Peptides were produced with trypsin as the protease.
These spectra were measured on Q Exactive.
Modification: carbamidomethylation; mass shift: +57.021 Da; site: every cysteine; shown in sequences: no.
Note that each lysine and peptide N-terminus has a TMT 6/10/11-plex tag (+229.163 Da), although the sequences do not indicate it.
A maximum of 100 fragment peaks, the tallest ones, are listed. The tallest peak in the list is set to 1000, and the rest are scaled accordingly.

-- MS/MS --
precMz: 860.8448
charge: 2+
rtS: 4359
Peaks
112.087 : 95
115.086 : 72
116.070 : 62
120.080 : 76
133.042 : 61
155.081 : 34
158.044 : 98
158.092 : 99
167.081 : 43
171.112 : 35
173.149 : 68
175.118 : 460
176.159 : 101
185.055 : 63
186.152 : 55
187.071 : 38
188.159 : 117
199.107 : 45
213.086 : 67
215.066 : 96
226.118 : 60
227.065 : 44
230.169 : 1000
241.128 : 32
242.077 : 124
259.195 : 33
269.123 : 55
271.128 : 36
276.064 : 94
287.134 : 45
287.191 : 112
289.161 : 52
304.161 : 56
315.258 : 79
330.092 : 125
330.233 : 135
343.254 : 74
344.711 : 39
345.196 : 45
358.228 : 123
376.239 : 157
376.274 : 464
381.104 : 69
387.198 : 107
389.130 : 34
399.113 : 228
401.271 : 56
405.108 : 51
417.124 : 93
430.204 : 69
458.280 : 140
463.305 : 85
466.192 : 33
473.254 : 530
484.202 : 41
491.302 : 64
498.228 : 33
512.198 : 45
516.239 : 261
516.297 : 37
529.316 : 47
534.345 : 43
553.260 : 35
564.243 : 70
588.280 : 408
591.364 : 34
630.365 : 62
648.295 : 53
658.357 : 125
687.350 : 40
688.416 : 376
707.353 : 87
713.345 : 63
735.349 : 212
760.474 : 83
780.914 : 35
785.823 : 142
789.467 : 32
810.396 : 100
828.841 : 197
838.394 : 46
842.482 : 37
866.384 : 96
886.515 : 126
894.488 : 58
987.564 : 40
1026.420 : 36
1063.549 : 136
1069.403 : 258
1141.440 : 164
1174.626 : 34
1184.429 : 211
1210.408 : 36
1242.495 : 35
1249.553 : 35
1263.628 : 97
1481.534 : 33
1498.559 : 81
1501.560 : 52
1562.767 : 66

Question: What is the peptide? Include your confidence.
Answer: GAN[Deamidated]DFMCDEM[Oxidation]ER
Certainty: fairly confident

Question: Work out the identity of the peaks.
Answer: 230.169: cleaved tag, 473.254: b3, 175.118: y1, 588.280: b4, 516.239: y4-CH4SO, 1069.403: y8-CH4SO, 735.349: b5, 1184.429: y9-CH4SO, 828.841: precursor-CH4SO++, 1141.440: b8, 330.233: a2, 358.228: b2, 287.191: b1, 387.198: y3-CH4SO, 158.092: y1-NH3, 866.384: b6, 112.087: imm R-NH3, 707.353: a5, 120.080: imm F, 133.042: imm C(cam), 304.161: y2, 405.108: int(CDE), 838.394: a6, 287.134: y2-NH3, 1026.420: b7, 259.195: a1

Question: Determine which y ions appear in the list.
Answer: y1 and y2.

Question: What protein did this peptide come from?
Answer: T-complex protein 1 subunit alpha (TCP1, P17987), residues 379 to 390.

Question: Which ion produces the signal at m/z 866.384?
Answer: m/z 866.384 is labelled b6, which refers to the first 6 residues (GANDFM), charge 1+.